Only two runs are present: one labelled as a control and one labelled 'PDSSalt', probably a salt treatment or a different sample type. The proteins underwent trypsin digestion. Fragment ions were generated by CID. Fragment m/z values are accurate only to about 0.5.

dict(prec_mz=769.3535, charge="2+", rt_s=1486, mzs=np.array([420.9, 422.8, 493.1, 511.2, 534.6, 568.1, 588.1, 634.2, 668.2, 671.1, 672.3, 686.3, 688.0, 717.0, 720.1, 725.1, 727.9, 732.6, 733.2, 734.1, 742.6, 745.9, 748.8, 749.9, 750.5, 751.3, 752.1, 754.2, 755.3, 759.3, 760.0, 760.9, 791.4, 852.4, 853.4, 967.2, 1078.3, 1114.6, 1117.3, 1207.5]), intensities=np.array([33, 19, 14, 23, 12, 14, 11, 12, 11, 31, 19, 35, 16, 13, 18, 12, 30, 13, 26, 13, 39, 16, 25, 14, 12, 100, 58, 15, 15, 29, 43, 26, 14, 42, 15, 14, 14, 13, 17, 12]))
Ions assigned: {"y4": 511.2, "b6": 686.3, "y6": 755.3, "precursor-H2O²⁺": 760.0, "y7": 852.4, "y7+i": 853.4, "y8": 967.2, "y10-H2O": 1207.5}
Top candidate: KLAEEDPDEYSNK (confidence 0.90)
Modified residues: none
Theoretical neutral mass: 1536.6944 Da
Precursor error: -1.3 ppm
Observed mass: 1536.692 Da
Order not fixed by the main ion series: K1-E5, D8-E9, Y10-K13